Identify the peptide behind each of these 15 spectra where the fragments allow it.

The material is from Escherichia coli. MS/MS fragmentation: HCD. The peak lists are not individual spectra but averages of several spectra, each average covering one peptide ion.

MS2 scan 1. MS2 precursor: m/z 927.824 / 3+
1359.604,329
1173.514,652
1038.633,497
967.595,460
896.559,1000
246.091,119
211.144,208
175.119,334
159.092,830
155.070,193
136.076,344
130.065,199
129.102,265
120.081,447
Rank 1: Q(-17.03)LSEGFRDEQWISALAAPLLGDLLR
Assignment confidence: highly likely, 90%
Share of listed intensity explained: 81%
Backbone bonds with an ion: 6 of 24
Fragment annotation:
* 120.081 = imm. F
* 159.092 = imm. W
* 175.119 = y(1)
* 211.144 = internal PL
* 896.559 = y(8)
* 967.595 = y(9)
* 1038.633 = y(10)
* 1173.514 = b(10)
* 1359.604 = b(11)

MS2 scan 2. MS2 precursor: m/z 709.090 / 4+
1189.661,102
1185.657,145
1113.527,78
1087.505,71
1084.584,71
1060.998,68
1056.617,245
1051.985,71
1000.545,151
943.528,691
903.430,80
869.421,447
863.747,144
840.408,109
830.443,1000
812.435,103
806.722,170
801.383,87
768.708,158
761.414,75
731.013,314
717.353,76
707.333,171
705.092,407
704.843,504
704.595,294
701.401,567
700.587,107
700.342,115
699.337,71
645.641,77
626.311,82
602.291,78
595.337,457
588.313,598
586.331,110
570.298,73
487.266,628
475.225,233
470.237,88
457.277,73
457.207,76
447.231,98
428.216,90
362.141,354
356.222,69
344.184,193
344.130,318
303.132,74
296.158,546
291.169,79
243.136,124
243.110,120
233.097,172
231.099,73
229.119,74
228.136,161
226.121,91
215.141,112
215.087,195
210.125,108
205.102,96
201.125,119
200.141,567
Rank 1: QVSTNLAWEHNRFPWNFDMRER
Assignment confidence: highly likely, 90%
Share of listed intensity explained: 35%
Backbone bonds with an ion: 9 of 21
Fragment annotation:
* 200.141 = a(2)
* 210.125 = b(2)-H2O
* 228.136 = b(2)
* 296.158 = y(4)++
* 303.132 = internal STN
* 475.225 = y(7)-H2O++
* 602.291 = y(13)+++
* 699.337 = y(10)++
* 704.595 = parent-H2O++++
* 704.843 = parent-NH3++++
* 705.092 = parent-NH3++++ isotope
* 707.333 = y(15)+++
* 731.013 = y(16)+++
* 768.708 = y(17)+++
* 806.722 = y(18)+++
* 840.408 = y(19)+++
* 869.421 = y(20)+++
* 1051.985 = y(15)-NH3++
* 1087.505 = y(16)-NH3++
* 1113.527 = b(18)-NH3++

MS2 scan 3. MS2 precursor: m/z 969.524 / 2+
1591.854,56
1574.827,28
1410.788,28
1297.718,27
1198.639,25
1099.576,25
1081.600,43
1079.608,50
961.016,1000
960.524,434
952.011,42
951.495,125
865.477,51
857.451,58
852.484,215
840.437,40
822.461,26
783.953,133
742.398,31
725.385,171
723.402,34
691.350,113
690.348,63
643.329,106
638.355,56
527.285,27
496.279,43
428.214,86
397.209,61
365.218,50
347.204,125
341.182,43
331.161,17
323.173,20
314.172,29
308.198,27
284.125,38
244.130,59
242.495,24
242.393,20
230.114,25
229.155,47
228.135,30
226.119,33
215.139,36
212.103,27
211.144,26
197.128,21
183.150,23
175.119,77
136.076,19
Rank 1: QGADRIVVELPGIQDTAR
Assignment confidence: highly likely, 90%
Share of listed intensity explained: 57%
Backbone bonds with an ion: 8 of 17
Fragment annotation:
* 175.119 = y(1)
* 183.150 = internal LP-CO
* 211.144 = internal LP
* 347.204 = y(3)
* 397.209 = internal ELPG
* 783.953 = y(14)++
* 857.451 = y(8)
* 951.495 = b(9)-NH3
* 960.524 = parent-H2O++
* 961.016 = parent-NH3++
* 1081.600 = b(10)
* 1099.576 = y(10)
* 1198.639 = y(11)
* 1297.718 = y(12)
* 1410.788 = y(13)
* 1574.827 = b(15)-NH3
* 1591.854 = b(15)

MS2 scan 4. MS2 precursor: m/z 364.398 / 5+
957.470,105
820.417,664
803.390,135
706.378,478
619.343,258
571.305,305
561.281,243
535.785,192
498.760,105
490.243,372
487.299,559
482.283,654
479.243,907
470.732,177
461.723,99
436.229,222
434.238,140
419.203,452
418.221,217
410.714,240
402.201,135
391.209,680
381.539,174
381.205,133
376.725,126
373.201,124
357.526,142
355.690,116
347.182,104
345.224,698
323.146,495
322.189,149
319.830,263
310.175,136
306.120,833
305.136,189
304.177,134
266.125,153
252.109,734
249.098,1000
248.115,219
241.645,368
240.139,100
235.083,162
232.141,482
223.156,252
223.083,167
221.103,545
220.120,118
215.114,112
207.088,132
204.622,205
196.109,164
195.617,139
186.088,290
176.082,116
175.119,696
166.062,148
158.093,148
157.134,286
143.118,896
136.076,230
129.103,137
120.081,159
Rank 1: QHGIAAVALHNSHHIGR
Assignment confidence: almost certain, 99%
Share of listed intensity explained: 67%
Backbone bonds with an ion: 13 of 16
Fragment annotation:
* 158.093 = y(1)-NH3
* 175.119 = y(1)
* 215.114 = y(2)-NH3
* 232.141 = y(2)
* 241.645 = y(4)++
* 248.115 = b(2)-H2O
* 249.098 = b(2)-NH3
* 252.109 = internal HN
* 266.125 = b(2)
* 305.136 = b(3)-H2O
* 306.120 = b(3)-NH3
* 310.175 = y(5)++
* 319.830 = y(8)+++
* 322.189 = internal ALH
* 323.146 = b(3)
* 345.224 = y(3)
* 357.526 = y(9)+++
* 381.205 = y(10)+++
* 381.539 = y(10)+++ isotope
* 402.201 = y(7)-NH3++
* 410.714 = y(7)++
* 418.221 = b(4)-H2O
* 419.203 = b(4)-NH3
* 436.229 = b(4)
* 470.732 = y(8)-NH3++
* 479.243 = y(8)++
* 482.283 = y(4)
* 490.243 = b(5)-NH3
* 535.785 = y(9)++
* 561.281 = b(6)-NH3
* 571.305 = y(10)++
* 619.343 = y(5)
* 706.378 = y(6)
* 803.390 = y(7)-NH3
* 820.417 = y(7)
* 957.470 = y(8)

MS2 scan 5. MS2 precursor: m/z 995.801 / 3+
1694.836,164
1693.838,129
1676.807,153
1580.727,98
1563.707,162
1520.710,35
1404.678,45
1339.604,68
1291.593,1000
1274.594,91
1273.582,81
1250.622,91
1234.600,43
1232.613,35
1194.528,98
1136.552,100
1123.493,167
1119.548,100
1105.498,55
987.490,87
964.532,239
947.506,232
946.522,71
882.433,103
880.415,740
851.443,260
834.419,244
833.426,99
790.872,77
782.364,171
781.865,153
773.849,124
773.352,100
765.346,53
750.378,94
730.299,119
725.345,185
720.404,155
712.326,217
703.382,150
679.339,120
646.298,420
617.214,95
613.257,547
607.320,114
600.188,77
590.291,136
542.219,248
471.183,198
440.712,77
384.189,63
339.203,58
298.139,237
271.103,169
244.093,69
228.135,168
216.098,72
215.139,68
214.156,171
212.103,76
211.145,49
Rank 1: QILDHIMLGDNN(+0.98)TDLPAENPAVAAAEDH
Assignment confidence: more likely than not, 75%
Also possible: QILDHIMLGDN(+0.98)NTDLPAENPAVAAAEDH (less likely, 20%)
Too few site-determining ions to place the modification firmly.
Fragment annotation for the first candidate:
* 211.145 = internal LP
* 212.103 = internal NP
* 214.156 = a(2)
* 216.098 = internal EN-CO
* 244.093 = internal EN
* 271.103 = y(2)
* 298.139 = internal PAE
* 339.203 = internal PAVA
* 440.712 = y(9)++
* 471.183 = y(4)
* 542.219 = y(5)
* 590.291 = b(5)-NH3
* 607.320 = b(5)
* 613.257 = y(6)
* 646.298 = y(13)++
* 703.382 = b(6)-NH3
* 712.326 = y(7)
* 720.404 = b(6)
* 725.345 = b(13)-NH3++
* 765.346 = y(8)-H2O
* 782.364 = b(14)-H2O++
* 833.426 = b(7)-H2O
* 834.419 = b(7)-NH3
* 851.443 = b(7)
* 880.415 = y(9)
* 946.522 = b(8)-H2O
* 947.506 = b(8)-NH3
* 964.532 = b(8)
* 1105.498 = y(11)-H2O
* 1119.548 = b(10)-NH3
* 1123.493 = y(11)
* 1194.528 = y(12)
* 1232.613 = b(11)-H2O
* 1250.622 = b(11)
* 1273.582 = y(13)-H2O
* 1274.594 = y(13)-H2O isotope
* 1291.593 = y(13)
* 1404.678 = y(14)
* 1563.707 = b(14)-H2O
* 1676.807 = b(15)-H2O

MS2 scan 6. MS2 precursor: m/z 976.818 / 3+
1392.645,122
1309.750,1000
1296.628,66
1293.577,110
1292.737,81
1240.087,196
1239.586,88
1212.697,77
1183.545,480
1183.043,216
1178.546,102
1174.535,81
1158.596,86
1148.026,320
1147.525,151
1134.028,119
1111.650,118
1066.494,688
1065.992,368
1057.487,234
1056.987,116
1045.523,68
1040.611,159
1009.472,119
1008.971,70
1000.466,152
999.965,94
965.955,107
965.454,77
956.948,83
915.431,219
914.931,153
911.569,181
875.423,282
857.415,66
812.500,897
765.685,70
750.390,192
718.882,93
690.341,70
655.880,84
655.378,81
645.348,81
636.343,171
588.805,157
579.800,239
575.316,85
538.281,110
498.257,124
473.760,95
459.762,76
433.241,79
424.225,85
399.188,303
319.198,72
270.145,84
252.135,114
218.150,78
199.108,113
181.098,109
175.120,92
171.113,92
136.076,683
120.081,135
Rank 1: QVHASIN(+0.98)PVETLFVVDAMTGQDAANTAK
Assignment confidence: highly likely, 90%
Share of listed intensity explained: 14%
Backbone bonds with an ion: 10 of 27
Fragment annotation:
* 120.081 = imm. F
* 218.150 = y(2)
* 319.198 = y(3)
* 433.241 = y(4)
* 575.316 = y(6)
* 636.343 = b(6)
* 690.341 = y(7)
* 857.415 = y(9)-H2O
* 875.423 = y(9)
* 1178.546 = y(12)
* 1240.087 = b(24)-NH3++
* 1293.577 = y(13)
* 1296.628 = b(25)-H2O++
* 1392.645 = y(14)

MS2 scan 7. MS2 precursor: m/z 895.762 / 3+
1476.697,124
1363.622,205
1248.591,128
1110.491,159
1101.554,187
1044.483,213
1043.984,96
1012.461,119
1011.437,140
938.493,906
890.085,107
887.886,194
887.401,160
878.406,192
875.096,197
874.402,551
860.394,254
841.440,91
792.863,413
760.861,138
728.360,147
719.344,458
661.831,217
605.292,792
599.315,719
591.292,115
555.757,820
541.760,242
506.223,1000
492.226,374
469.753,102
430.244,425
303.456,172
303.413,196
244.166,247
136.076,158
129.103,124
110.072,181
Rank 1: Q(-17.03)SGGRGQYGHVVIDM(+15.99)YPLEPGSNPK
Assignment confidence: almost certain, 99%
Share of listed intensity explained: 68%
Backbone bonds with an ion: 11 of 24
Fragment annotation:
* 110.072 = imm. H
* 129.103 = y(1)-H2O
* 136.076 = imm. Y
* 244.166 = y(2)
* 469.753 = y(9)++
* 506.223 = b(10)++
* 555.757 = b(11)++
* 599.315 = y(6)
* 605.292 = b(12)++
* 661.831 = b(13)++
* 719.344 = b(14)++
* 728.360 = y(7)
* 792.863 = b(15)++
* 841.440 = y(8)
* 890.085 = parent-NH3+++
* 938.493 = y(9)
* 1011.437 = b(10)
* 1043.984 = b(19)++
* 1044.483 = b(19)++ isotope
* 1101.554 = y(10)
* 1248.591 = y(11)
* 1363.622 = y(12)
* 1476.697 = y(13)

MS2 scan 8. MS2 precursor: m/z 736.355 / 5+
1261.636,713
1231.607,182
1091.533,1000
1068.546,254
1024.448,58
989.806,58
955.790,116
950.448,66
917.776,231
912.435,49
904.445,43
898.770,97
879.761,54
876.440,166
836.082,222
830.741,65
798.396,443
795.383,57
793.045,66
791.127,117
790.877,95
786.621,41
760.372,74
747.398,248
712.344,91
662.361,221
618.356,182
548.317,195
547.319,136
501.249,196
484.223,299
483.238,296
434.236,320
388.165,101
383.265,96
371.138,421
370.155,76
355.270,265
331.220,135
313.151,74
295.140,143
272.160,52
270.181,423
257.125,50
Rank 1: QQMLPNTNGGMLNSNRNPDSSLNQQHMLPERR
Assignment confidence: highly likely, 90%
Share of listed intensity explained: 34%
Backbone bonds with an ion: 12 of 31
Fragment annotation:
* 257.125 = b(2)
* 295.140 = internal PNT-H2O
* 313.151 = internal PNT
* 331.220 = y(2)
* 370.155 = b(3)-H2O
* 371.138 = b(3)-NH3
* 388.165 = b(3)
* 483.238 = b(4)-H2O
* 484.223 = b(4)-NH3
* 501.249 = b(4)
* 712.344 = b(6)
* 760.372 = y(19)+++
* 795.383 = b(7)-H2O
* 836.082 = y(21)+++
* 879.761 = y(22)+++
* 898.770 = y(23)+++
* 904.445 = y(15)++
* 917.776 = y(24)+++
* 955.790 = y(25)+++
* 1024.448 = b(10)-NH3

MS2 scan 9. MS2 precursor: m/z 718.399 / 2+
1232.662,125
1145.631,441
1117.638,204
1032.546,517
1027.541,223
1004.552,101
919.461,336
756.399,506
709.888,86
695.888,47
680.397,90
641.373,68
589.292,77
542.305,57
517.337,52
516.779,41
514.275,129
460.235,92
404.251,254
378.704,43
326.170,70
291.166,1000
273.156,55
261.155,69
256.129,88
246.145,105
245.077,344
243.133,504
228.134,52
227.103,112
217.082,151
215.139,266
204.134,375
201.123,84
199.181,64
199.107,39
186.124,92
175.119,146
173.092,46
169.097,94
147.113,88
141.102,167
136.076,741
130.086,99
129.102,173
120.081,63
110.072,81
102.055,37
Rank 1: RAQSVVDYLISKG
Assignment confidence: almost certain, 99%
Share of listed intensity explained: 62%
Backbone bonds with an ion: 7 of 12
Fragment annotation:
* 136.076 = imm. Y
* 186.124 = y(2)-H2O
* 201.123 = internal IS
* 204.134 = y(2)
* 273.156 = y(3)-H2O
* 291.166 = y(3)
* 378.704 = b(7)++
* 404.251 = y(4)
* 460.235 = b(8)++
* 516.779 = b(9)++
* 517.337 = y(5)
* 542.305 = b(5)
* 641.373 = b(6)
* 680.397 = y(6)
* 709.888 = parent-NH3++
* 756.399 = b(7)
* 919.461 = b(8)
* 1004.552 = a(9)
* 1032.546 = b(9)
* 1117.638 = a(10)
* 1145.631 = b(10)
* 1232.662 = b(11)

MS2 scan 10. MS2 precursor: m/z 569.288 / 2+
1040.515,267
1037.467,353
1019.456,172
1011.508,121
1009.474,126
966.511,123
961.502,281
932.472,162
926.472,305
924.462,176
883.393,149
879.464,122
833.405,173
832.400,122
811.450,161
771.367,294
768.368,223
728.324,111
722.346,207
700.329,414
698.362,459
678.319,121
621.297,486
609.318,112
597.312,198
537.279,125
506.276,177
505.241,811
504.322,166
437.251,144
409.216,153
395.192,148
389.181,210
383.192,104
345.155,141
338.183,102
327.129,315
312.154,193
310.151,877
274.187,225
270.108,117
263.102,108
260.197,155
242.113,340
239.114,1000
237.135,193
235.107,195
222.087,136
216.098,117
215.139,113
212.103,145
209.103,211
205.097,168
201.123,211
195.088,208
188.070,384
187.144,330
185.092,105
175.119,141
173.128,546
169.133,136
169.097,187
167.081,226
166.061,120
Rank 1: PNDITFFQR
Assignment confidence: highly likely, 90%
Share of listed intensity explained: 13%
Backbone bonds with an ion: 6 of 8
Fragment annotation:
* 175.119 = y(1)
* 212.103 = b(2)
* 327.129 = b(3)
* 597.312 = y(4)
* 698.362 = y(5)
* 811.450 = y(6)
* 926.472 = y(7)
* 1040.515 = y(8)

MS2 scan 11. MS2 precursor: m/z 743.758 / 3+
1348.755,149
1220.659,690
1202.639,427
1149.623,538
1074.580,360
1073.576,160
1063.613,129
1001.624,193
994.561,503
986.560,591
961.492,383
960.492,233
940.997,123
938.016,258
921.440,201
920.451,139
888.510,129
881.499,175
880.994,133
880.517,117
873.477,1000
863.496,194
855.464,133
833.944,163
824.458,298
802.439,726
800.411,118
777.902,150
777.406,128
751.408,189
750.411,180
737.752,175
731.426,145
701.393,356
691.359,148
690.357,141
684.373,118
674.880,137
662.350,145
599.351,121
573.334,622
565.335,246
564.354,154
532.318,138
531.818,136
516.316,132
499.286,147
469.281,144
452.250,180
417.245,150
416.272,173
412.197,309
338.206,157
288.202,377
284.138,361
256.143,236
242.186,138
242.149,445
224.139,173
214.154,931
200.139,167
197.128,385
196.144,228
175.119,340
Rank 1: QIINIGELKAYLATQGVEIR
Assignment confidence: almost certain, 99%
Share of listed intensity explained: 70%
Backbone bonds with an ion: 17 of 19
Fragment annotation:
* 175.119 = y(1)
* 200.139 = internal KA
* 214.154 = a(2)
* 224.139 = b(2)-H2O
* 242.149 = b(2)
* 242.186 = internal LK
* 288.202 = y(2)
* 338.206 = b(3)-NH3
* 417.245 = y(3)
* 452.250 = b(4)-NH3
* 469.281 = b(4)
* 499.286 = y(4)-NH3
* 516.316 = y(4)
* 531.818 = b(10)-H2O++
* 532.318 = b(10)-H2O++ isotope
* 564.354 = b(5)-H2O
* 565.335 = b(5)-NH3
* 573.334 = y(5)
* 674.880 = y(12)++
* 684.373 = y(6)-NH3
* 701.393 = y(6)
* 731.426 = y(13)++
* 737.752 = parent-H2O+++
* 750.411 = b(7)-H2O
* 802.439 = y(7)
* 824.458 = y(15)++
* 855.464 = y(8)-H2O
* 863.496 = b(8)-H2O
* 873.477 = y(8)
* 880.994 = y(16)++
* 881.499 = b(8)
* 938.016 = y(17)++
* 986.560 = y(9)
* 994.561 = y(18)++
* 1063.613 = b(10)-NH3
* 1149.623 = y(10)
* 1202.639 = y(11)-H2O
* 1220.659 = y(11)
* 1348.755 = y(12)

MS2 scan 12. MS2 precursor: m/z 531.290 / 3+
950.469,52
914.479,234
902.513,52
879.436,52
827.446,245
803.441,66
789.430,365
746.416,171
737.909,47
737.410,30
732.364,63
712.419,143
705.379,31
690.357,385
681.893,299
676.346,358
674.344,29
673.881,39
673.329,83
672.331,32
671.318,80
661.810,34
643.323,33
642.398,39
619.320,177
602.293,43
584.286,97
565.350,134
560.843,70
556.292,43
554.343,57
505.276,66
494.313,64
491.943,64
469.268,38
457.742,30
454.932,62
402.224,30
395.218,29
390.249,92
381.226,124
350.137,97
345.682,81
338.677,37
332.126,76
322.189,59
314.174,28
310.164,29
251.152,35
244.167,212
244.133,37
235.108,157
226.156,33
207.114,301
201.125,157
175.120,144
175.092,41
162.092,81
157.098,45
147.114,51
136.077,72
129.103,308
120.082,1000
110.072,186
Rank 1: QRYLDLIANDKSR
Assignment confidence: almost certain, 99%
Share of listed intensity explained: 29%
Backbone bonds with an ion: 7 of 12
Fragment annotation:
* 136.077 = imm. Y
* 175.120 = y(1)
* 310.164 = y(5)++
* 338.677 = b(5)++
* 345.682 = y(6)++
* 390.249 = y(3)
* 395.218 = b(6)++
* 402.224 = y(7)++
* 505.276 = y(4)
* 602.293 = y(5)-NH3
* 619.320 = y(5)
* 673.329 = y(6)-NH3
* 674.344 = y(6)-NH3 isotope
* 676.346 = b(5)
* 690.357 = y(6)
* 789.430 = b(6)
* 803.441 = y(7)
* 902.513 = b(7)

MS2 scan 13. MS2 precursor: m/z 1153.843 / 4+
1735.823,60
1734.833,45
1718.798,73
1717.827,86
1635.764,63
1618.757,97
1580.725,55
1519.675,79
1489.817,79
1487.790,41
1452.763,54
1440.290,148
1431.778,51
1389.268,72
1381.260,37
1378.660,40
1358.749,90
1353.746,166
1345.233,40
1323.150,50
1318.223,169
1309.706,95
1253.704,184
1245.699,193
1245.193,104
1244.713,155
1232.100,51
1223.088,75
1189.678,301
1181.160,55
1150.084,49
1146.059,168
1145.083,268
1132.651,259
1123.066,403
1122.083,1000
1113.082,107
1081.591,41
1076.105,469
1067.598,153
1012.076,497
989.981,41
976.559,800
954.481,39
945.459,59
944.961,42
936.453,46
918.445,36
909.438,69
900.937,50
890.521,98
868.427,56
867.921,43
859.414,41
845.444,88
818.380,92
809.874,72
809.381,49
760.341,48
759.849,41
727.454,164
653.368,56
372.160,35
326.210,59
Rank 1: QEPTDTPVSHDDTIVVTAAEQNLQAPGVSTITADEIRKNPVVR
Assignment confidence: highly likely, 90%
Share of listed intensity explained: 56%
Backbone bonds with an ion: 11 of 42
Fragment annotation:
* 372.160 = internal EQN
* 759.849 = b(14)-H2O++
* 760.341 = b(14)-NH3++
* 809.381 = b(15)-H2O++
* 809.874 = b(15)-NH3++
* 818.380 = b(15)++
* 859.414 = b(16)-NH3++
* 867.921 = b(16)++
* 868.427 = b(16)++ isotope
* 890.521 = y(16)-H2O++
* 909.438 = b(17)-H2O++
* 918.445 = b(17)++
* 944.961 = b(18)-H2O++
* 945.459 = b(18)-NH3++
* 976.559 = y(18)++
* 1012.076 = y(19)++
* 1067.598 = y(20)-NH3++
* 1076.105 = y(20)++
* 1132.651 = y(21)++
* 1181.160 = y(22)-NH3++
* 1189.678 = y(22)++
* 1223.088 = b(23)-NH3++
* 1245.193 = y(23)-NH3++
* 1245.699 = y(23)-NH3++ isotope
* 1253.704 = y(23)++
* 1309.706 = y(24)-NH3++
* 1318.223 = y(24)++
* 1345.233 = y(25)-NH3++
* 1353.746 = y(25)++
* 1389.268 = y(26)++
* 1519.675 = b(14)-NH3
* 1635.764 = b(15)
* 1734.833 = b(16)
* 1735.823 = b(16) isotope

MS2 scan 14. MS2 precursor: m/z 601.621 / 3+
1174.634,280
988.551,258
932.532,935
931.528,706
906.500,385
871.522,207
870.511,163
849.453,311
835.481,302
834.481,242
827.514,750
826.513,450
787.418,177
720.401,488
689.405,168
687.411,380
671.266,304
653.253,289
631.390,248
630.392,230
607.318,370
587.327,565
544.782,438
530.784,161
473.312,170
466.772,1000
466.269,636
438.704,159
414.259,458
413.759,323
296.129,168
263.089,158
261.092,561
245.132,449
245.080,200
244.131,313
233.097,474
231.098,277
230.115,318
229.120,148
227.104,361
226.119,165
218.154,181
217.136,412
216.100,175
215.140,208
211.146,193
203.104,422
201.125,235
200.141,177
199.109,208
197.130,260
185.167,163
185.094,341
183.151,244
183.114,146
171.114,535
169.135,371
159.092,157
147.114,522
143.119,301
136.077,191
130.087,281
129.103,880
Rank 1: QSNPEDPESVLTEMVK
Assignment confidence: highly likely, 90%
Share of listed intensity explained: 17%
Backbone bonds with an ion: 6 of 15
Fragment annotation:
* 129.103 = y(1)-H2O
* 130.087 = y(1)-NH3
* 147.114 = y(1)
* 216.100 = b(2)
* 607.318 = y(5)
* 653.253 = b(6)-H2O
* 671.266 = b(6)
* 720.401 = y(6)
* 906.500 = y(8)

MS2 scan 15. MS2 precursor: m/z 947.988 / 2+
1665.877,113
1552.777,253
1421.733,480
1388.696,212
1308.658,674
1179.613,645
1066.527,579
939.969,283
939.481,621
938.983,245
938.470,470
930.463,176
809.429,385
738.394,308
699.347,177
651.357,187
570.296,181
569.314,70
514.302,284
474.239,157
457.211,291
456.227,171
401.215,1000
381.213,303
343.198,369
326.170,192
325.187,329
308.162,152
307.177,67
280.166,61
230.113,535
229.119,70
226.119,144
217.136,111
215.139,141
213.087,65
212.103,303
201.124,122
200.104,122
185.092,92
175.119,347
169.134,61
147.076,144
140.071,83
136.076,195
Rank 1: QTLMLELQEASHLPER
Assignment confidence: almost certain, 99%
Share of listed intensity explained: 82%
Backbone bonds with an ion: 13 of 15
Fragment annotation:
* 175.119 = y(1)
* 212.103 = b(2)-H2O
* 213.087 = b(2)-NH3
* 215.139 = internal TL
* 230.113 = b(2)
* 325.187 = b(3)-H2O
* 326.170 = b(3)-NH3
* 343.198 = b(3)
* 401.215 = y(3)
* 456.227 = b(4)-H2O
* 457.211 = b(4)-NH3
* 474.239 = b(4)
* 514.302 = y(4)
* 569.314 = b(5)-H2O
* 570.296 = b(5)-NH3
* 651.357 = y(5)
* 699.347 = b(6)-NH3
* 738.394 = y(6)
* 809.429 = y(7)
* 938.470 = y(8)
* 938.983 = parent-H2O++
* 939.481 = parent-NH3++
* 939.969 = parent-NH3++ isotope
* 1066.527 = y(9)
* 1179.613 = y(10)
* 1308.658 = y(11)
* 1421.733 = y(12)
* 1552.777 = y(13)
* 1665.877 = y(14)